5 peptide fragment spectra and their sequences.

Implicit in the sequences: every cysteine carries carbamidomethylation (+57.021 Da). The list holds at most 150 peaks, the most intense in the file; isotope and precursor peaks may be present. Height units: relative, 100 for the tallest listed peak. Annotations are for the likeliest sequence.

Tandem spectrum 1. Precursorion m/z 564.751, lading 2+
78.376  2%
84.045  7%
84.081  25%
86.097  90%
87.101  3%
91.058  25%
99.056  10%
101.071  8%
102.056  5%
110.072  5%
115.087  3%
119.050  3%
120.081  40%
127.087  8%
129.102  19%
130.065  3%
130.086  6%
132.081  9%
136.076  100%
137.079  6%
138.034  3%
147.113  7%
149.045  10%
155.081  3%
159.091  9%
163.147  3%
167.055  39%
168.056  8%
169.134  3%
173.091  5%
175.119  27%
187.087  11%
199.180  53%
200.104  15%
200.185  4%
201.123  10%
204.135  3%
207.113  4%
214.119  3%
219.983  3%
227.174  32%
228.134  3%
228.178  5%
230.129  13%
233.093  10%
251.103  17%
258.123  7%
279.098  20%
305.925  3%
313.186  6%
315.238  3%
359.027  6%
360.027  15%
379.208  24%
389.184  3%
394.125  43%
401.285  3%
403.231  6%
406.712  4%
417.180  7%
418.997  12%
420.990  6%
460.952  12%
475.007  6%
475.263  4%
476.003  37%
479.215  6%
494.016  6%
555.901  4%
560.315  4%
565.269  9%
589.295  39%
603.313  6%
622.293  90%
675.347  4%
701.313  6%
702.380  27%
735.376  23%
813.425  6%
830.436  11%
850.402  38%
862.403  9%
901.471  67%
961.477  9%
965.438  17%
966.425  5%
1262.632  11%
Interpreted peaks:
- 175.119: y1 +R
- 379.208: y3 +FG
- 622.293: y6 +GAD
- 735.376: y7 +I
- 850.402: y8 +D
- 965.438: y9 +D
- 279.098: b2 +YD
- 394.125: b3 +D
- 251.103: a2
- 86.097: Imm-L/I
- 120.081: Imm-F
- 136.076: Imm-Y
- 87.101: Imm-L/I isotope
- 137.079: Imm-Y isotope
Sequences that fit:
  YDDIGADFGR (0.99)
Mods: none
Elemental formula: C49H69N13O18
Intensity explained: 41%
Residues the ladder does not order: G5-D7, F8-G9

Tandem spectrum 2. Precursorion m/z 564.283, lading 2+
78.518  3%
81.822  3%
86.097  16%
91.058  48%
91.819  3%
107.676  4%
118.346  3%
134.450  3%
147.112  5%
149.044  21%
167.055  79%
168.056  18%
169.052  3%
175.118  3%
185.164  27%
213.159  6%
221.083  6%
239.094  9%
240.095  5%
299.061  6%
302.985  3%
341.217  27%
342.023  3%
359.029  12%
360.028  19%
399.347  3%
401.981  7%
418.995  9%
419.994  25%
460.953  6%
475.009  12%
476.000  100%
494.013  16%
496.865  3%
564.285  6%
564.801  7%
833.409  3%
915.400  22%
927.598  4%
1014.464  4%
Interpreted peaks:
- 147.112: y1 +K
- 341.217: y3 +PP
- 915.400: y8
- 1014.464: y9 +V
- 213.159: b2 +LV
- 185.164: a2
- 86.097: Imm-L/I
Sequences that fit:
  LVDSDEQPPK (0.90)
Mods: none
Elemental formula: C48H78N12O19
Intensity explained: 19%
Residues the ladder does not order: D3-Q7

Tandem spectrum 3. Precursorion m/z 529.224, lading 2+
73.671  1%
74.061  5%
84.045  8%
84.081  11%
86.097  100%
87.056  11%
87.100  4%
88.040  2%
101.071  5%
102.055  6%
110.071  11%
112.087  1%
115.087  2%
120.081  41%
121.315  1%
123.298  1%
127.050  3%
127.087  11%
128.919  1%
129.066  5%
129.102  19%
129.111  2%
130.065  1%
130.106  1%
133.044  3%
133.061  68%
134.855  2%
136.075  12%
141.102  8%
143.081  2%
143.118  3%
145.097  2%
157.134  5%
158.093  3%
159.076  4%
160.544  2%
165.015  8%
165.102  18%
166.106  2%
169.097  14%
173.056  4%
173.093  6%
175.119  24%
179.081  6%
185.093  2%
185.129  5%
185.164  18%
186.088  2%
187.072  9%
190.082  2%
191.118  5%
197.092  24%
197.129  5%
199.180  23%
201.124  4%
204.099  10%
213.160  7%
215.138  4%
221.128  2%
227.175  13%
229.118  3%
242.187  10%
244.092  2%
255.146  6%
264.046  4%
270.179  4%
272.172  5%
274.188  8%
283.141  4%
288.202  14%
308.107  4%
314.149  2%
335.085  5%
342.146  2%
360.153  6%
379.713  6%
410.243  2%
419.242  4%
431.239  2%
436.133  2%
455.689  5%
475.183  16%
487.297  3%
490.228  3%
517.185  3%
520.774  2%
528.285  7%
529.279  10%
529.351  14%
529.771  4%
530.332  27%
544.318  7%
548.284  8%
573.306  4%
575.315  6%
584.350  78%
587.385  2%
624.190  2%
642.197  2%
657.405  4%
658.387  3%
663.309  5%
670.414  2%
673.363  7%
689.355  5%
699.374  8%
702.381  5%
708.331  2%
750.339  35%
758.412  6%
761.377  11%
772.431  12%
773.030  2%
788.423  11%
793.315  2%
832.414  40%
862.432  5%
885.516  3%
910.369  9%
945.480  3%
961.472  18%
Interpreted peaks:
- 175.119: y1 +R
- 272.172: y2 +P
- 419.242: y3 +F
- 548.284: y4 +E
- 663.309: y5 +D
- 750.339: y6 +S
- 910.369: y7 +C
- 455.689: y7^2
- 308.107: b2 +FC
- 158.093: y1-NH3
- 255.146: y2-NH3
- 84.045: Imm-E-H2O
- 88.040: Imm-D
- 102.055: Imm-E
- 112.087: Imm-R-NH3
- 120.081: Imm-F
- 133.044: Imm-C(cam)
Sequences that fit:
  FCSDEFPR (0.90)
Mods: only the fixed ones
Elemental formula: C46H64N12O15S
Intensity explained: 16%
Residues the ladder does not order: none

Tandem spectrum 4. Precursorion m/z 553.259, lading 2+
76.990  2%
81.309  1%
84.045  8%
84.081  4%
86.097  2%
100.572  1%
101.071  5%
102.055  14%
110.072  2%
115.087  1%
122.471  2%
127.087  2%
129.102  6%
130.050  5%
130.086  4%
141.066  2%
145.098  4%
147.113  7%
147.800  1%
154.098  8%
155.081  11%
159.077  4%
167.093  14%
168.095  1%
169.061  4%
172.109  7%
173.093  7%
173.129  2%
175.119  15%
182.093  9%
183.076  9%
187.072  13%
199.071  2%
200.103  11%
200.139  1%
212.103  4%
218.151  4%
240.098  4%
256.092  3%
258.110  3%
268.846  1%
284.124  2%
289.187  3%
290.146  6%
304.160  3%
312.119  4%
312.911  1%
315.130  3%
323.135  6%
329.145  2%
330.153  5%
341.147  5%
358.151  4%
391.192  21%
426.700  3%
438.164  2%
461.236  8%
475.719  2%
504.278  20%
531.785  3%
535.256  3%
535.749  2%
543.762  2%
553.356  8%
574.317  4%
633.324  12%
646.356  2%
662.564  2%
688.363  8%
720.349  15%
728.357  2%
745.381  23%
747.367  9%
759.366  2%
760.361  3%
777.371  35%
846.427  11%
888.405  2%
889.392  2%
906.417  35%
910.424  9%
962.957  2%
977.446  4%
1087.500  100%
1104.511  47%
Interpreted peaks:
- 175.119: y1 +R
- 304.160: y2 +E
- 391.192: y3 +S
- 504.278: y4 +L
- 633.324: y5 +E
- 720.349: y6 +S
- 777.371: y7 +G
- 906.417: y8 +E
- 977.446: y9 +A
- 200.103: b2 +QA
- 329.145: b3 +E
- 759.366: y7-H2O
- 888.405: y8-H2O
- 889.392: y8-NH3
- 182.093: b2-H2O
- 183.076: b2-NH3
- 312.119: b3-NH3
- 101.071: a1
- 172.109: a2
- 240.098: int(AEG-H2O)
- 258.110: int(AEG)
- 84.045: Imm-E-H2O
- 86.097: Imm-L/I
- 102.055: Imm-E
Sequences that fit:
  QAEGSELSER (0.99)
Mods: none
Elemental formula: C43H72N14O20
Intensity explained: 37%
Residues the ladder does not order: none

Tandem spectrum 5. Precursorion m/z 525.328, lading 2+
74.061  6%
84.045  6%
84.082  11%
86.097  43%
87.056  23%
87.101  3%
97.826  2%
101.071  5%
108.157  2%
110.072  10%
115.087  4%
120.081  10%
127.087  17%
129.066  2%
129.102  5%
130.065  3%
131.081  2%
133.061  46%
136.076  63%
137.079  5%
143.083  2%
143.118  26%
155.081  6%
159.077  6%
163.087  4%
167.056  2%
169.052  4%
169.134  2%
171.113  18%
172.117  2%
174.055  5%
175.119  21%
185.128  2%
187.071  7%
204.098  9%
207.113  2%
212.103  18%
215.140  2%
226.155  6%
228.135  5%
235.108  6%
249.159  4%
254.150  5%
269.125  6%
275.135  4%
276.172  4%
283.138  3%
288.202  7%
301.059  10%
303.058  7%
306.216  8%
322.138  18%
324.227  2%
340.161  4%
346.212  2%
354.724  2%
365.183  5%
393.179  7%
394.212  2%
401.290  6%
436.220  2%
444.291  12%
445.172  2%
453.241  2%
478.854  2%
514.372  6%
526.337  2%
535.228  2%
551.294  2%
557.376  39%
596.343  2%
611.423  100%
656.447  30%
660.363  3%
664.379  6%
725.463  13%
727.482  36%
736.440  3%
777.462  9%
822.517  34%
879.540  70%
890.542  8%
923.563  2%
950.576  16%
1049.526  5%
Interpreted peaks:
- 175.119: y1 +R
- 288.202: y2 +I
- 401.290: y3 +L
- 514.372: y4 +L
- 611.423: y5 +P
- 306.216: y5^2
- 725.463: y6 +N
- 822.517: y7 +P
- 879.540: y8 +G
- 950.576: y9 +A
- 171.113: b2 +VA
- 228.135: b3 +G
- 354.724: y6-NH3^2
- 143.118: a2
- 101.071: int(AG-CO)
- 127.087: int(GP-CO)
- 129.066: int(AG)
- 155.081: int(GP)
- 212.103: int(PN)
- 269.125: int(GPN)
- 324.227: int(PLL)
- 340.161: int(AGPN)
- 86.097: Imm-L/I
- 87.056: Imm-N
- 87.101: Imm-L/I isotope
- 172.117: b2 isotope
Sequences that fit:
  VAGPNPLLIR (0.99)
Mods: none
Elemental formula: C48H84N14O12
Intensity explained: 49%
Residues the ladder does not order: none

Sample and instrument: The sample was sourced from Pseudomonas aeruginosa BWHPSA046. Target proteins of the cyclophostin/cyclipostin analog inhibitor probe CyC32yne were captured from a total lysate of Pseudomonas aeruginosa PAO1 by click-chemistry activity-based protein profiling. Probe-treated lysate was compared with a DMSO control lysate by label-free proteomics. Peptides were generated by digestion with trypsin. Measurements were performed with Q Exactive Plus as the instrument. Where isotope peaks gave a fragment's charge, it was converted to its singly charged m/z.